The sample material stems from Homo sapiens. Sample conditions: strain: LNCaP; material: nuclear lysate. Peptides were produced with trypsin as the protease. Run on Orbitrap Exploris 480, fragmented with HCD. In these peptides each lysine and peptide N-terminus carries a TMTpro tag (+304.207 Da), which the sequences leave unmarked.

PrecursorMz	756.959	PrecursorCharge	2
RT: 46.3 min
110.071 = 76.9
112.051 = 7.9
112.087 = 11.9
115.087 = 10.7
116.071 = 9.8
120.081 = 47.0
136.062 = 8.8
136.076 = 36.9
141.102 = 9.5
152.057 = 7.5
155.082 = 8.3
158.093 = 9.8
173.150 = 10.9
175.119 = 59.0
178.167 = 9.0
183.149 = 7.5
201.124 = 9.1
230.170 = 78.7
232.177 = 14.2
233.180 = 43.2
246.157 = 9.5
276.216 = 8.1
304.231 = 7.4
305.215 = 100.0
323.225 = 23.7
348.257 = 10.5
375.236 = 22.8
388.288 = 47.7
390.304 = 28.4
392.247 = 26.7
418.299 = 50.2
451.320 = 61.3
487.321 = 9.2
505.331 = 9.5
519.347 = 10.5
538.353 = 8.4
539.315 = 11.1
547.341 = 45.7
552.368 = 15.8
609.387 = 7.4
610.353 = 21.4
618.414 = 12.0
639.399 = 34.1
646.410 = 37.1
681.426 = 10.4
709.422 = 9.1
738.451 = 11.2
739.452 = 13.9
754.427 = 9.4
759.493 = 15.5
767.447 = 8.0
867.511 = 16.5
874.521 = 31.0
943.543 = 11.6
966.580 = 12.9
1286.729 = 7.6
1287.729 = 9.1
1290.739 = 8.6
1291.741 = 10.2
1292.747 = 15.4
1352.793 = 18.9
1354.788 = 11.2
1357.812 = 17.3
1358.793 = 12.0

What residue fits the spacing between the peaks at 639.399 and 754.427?
The residue mass of aspartate (D) is 115.027, which matches the gap of 115.028.

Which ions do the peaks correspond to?
451.320 -> y(1) | 552.368 -> y(2) | 639.399 -> y(3) | 754.427 -> y(4) | 867.511 -> y(5) | 966.580 -> y(6) | 418.299 -> b(1) | 547.341 -> b(2) | 646.410 -> b(3) | 759.493 -> b(4) | 874.521 -> b(5) | 943.543 -> b(6)-H2O | 390.304 -> a(1) | 519.347 -> a(2) | 618.414 -> a(3) | 305.215 -> tag ion

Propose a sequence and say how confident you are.
LEVLDSTK
Match confidence: 99%

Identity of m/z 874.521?
m/z 874.521, ion b(5), the first 5 residues (LEVLD), charge 1+.

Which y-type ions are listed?
y1, y2, y3, y4, y5 and y6.

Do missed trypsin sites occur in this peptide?
Missed cleavages: none.

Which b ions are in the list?
b1, b2, b3, b4 and b5.